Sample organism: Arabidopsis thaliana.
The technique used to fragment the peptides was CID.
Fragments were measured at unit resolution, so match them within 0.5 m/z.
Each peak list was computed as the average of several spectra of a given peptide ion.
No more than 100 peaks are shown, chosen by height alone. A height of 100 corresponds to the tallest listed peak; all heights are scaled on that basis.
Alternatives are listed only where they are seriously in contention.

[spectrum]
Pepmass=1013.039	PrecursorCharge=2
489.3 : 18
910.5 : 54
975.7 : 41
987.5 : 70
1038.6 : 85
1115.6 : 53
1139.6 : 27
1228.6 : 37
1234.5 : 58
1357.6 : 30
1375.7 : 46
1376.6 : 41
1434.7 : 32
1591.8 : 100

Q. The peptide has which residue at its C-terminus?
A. Arginine (R)

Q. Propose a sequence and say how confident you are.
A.
  [iTRAQ8plex]-ESEFLQTLHFNSLR: 0.99

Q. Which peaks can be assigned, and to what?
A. 489.3 is y4 | 910.5 is b5 | 987.5 is y8 | 1038.6 is b6 | 1115.6 is y9 | 1139.6 is b7 | 1228.6 is y10 | 1375.7 is y11 | 1376.6 is y11+i | 1591.8 is y13

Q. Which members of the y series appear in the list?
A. y4, y8, y9, y10, y11 and y13.